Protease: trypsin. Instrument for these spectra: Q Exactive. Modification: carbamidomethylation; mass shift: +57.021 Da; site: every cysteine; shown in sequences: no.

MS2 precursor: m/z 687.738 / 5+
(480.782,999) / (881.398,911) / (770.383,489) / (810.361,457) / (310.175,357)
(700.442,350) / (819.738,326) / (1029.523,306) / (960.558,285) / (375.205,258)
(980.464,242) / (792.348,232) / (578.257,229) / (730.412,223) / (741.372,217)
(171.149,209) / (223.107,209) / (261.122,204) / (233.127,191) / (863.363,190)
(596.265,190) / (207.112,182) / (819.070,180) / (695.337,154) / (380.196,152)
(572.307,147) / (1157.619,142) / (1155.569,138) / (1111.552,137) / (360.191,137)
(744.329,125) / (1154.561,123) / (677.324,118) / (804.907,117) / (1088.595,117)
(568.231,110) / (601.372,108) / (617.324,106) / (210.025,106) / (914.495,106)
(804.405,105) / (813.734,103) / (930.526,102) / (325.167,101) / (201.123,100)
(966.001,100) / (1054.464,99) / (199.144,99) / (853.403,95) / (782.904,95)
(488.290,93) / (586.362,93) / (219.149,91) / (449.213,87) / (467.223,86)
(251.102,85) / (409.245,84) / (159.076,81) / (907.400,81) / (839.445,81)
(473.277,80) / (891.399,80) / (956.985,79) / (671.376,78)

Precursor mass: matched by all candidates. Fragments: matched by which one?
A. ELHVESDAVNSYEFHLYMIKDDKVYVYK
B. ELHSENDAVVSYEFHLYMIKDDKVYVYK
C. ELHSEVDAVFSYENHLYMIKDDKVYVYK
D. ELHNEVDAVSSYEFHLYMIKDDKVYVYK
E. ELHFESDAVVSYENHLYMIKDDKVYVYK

C. How many b and y ions does each candidate match? 15 for A, 12 for B, 18 for C, 10 for D and 11 for E.

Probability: 0.99
Assigned peaks:
310.175: y2
380.196: b3
409.245: y3
449.213: b4-18
467.223: b4
572.307: y4
578.257: b5-18
596.265: b5
671.376: y5
677.324: b6-18
695.337: b6
782.904: y12(2+)
792.348: b7-18
810.361: b7
819.070: y19(3+)
839.445: y13(2+)
853.403: a8
881.398: b8
914.495: y7
980.464: b9
1029.523: y8
1154.561: y18(2+)
1157.619: y9